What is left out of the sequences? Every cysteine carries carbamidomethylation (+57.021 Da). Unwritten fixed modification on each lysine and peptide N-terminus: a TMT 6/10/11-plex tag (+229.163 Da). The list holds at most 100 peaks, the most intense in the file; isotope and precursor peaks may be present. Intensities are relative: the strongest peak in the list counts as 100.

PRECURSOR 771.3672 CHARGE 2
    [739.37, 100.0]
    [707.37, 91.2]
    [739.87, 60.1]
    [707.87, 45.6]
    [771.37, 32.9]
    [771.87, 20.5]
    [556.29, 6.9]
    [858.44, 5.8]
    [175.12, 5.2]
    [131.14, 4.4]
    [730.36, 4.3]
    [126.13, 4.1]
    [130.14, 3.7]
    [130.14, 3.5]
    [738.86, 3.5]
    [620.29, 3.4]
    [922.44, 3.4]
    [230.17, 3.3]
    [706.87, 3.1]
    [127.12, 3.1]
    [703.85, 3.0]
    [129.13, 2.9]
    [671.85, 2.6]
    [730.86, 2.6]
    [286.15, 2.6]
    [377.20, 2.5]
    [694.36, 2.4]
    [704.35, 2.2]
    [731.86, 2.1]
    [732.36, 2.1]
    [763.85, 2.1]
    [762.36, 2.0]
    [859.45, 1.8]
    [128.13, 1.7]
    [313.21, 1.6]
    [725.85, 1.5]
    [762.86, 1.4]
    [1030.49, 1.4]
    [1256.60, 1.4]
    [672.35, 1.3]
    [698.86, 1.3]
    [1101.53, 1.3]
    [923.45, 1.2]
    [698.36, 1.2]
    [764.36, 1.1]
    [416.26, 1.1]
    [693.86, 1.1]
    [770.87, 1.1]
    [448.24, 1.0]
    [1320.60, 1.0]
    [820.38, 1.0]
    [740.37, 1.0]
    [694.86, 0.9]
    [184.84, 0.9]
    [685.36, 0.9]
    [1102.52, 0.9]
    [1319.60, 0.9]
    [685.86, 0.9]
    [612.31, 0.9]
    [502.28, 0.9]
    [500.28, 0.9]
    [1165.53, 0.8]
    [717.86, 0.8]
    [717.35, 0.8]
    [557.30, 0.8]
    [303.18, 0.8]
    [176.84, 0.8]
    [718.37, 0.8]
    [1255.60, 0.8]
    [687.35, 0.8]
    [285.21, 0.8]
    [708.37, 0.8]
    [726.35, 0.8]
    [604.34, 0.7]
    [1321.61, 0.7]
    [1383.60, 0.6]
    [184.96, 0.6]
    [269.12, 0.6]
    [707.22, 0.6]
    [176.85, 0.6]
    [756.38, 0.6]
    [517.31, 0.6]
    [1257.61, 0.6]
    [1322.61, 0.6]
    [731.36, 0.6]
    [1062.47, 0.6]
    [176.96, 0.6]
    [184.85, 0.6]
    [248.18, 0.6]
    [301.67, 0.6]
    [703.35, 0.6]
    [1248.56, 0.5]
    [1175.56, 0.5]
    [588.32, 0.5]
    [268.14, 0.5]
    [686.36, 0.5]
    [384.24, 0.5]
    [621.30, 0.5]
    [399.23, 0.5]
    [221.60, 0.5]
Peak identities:
m/z 175.12: y1 +R
m/z 303.18: y2 +Q
m/z 416.26: y3 +I
m/z 517.31: y4 +T
m/z 604.34: y5 +S
m/z 922.44: y8 +GM[+15.9949]N
m/z 1165.53: y11 +AGD
m/z 377.20: b1 +M[+15.9949]
m/z 448.24: b2 +A
m/z 620.29: b4 +GD
m/z 286.15: y2-NH3
m/z 399.23: y3-NH3
m/z 500.28: y4-NH3
m/z 858.44: y8-CH4SO
m/z 1030.49: y10-CH4SO
m/z 1101.53: y11-CH4SO
m/z 384.24: b2-CH4SO
m/z 556.29: b4-CH4SO
m/z 1062.47: b9-CH4SO
m/z 1175.56: b10-CH4SO
m/z 739.37: parent-CH4SO++
m/z 762.36: parent-H2O++
m/z 771.37: parent++
m/z 230.17: intact tag
m/z 126.13: reporter
m/z 127.12: reporter
m/z 128.13: reporter
m/z 129.13: reporter
m/z 130.14: reporter
m/z 130.14: reporter
m/z 131.14: reporter
m/z 557.30: b4-CH4SO 13C
m/z 621.30: b4 13C
m/z 739.87: parent-CH4SO++ 13C
m/z 740.37: parent-CH4SO++ 13C2
m/z 762.86: parent-H2O++ 13C
m/z 771.87: parent++ 13C
m/z 859.45: y8-CH4SO 13C
m/z 923.45: y8 13C
m/z 1102.52: y11-CH4SO 13C
Call: M[+15.9949]AGDGM[+15.9949]NSTIQR [0.90]
Molecular formula: C57[13C]4H105N18[15N]O23S2 | Calculated monoisotopic mass: 1540.7177 Da | Mass error: +1.4 ppm | Bond coverage: 8 of 11 | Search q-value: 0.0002 | Protein: Cell shape-determining protein MreB (mreB, A0A6P1ZIH9) | Protein positions: 185-196 | Measured neutral mass: 1540.720 Da

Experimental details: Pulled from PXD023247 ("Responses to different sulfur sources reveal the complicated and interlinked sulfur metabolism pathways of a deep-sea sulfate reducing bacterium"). Sample source (organism): Oceanidesulfovibrio marinus. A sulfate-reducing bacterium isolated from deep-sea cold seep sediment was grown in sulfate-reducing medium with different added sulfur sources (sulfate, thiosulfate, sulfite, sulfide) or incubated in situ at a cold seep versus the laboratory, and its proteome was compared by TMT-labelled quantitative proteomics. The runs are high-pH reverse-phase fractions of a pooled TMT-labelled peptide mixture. Conditions of this sample: run type: fraction series; strain: CS1; material: cells. Digest: trypsin. Acquisition: HCD on Q Exactive Plus.